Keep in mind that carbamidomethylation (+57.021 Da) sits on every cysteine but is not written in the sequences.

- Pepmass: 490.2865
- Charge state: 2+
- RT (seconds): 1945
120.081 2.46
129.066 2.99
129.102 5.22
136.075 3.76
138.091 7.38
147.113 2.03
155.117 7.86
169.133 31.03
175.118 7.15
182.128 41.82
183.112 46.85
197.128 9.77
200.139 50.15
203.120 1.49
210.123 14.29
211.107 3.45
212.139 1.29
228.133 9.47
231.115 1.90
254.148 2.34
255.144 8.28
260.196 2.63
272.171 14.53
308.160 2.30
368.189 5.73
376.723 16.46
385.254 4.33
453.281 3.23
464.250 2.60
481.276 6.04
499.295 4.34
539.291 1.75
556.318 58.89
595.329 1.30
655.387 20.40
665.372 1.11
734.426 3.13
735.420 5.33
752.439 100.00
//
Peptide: QVPVGNIPR (0.99)
Mods: none
Intensity explained: 74%
Bonds covered: 7 of 8
Source protein: DNA replication licensing factor MCM7 (MCM7, P33993)
Protein's organism: Homo sapiens
Observed mass: 978.558 Da
Residues the ladder does not order: Q1-V2
Peak assignments:
- 169.133: int VP-CO
- 175.118: y1
- 197.128: int VP
- 200.139: a2
- 210.123: b2-H2O
- 211.107: b2-NH3
- 228.133: b2
- 254.148: int PVG
- 255.144: y2-NH3
- 272.171: y2
- 308.160: b3-NH3
- 368.189: int PVGN
- 376.723: y7²⁺
- 385.254: y3
- 453.281: a5
- 464.250: b5-NH3
- 481.276: b5
- 499.295: y4
- 539.291: y5-NH3
- 556.318: y5
- 655.387: y6
- 735.420: y7-NH3
- 752.439: y7

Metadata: The sample is from Homo sapiens. The peptide ions were fragmented by HCD.